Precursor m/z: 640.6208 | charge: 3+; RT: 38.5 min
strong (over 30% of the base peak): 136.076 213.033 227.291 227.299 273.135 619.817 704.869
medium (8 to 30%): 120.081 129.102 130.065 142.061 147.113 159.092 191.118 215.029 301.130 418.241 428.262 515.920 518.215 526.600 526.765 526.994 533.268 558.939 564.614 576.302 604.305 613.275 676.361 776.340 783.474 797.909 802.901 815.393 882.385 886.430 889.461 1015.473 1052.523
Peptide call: HVQTM(+15.99)YEEAYNDYLK
Chance of being right: 90%
PTMs: oxidation on M5
Calculated mass: 1918.8407 Da
Precursor mass error: -0.1 ppm
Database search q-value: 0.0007
Protein's organism: Homo sapiens
Peak labels:
- 129.102: y1-18
- 136.076: immonium Y
- 147.113: y1
- 613.275: b5
- 776.340: b6
- 815.393: y6
- 886.430: y7
- 1015.473: y8

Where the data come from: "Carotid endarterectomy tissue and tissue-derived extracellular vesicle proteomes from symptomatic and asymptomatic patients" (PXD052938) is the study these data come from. The sample was sourced from Homo sapiens. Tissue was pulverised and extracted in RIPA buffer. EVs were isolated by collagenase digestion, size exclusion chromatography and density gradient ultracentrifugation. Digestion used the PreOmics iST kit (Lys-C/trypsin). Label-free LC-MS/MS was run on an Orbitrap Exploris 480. The digesting enzyme was trypsin. Acquired on Orbitrap Exploris 480 with HCD.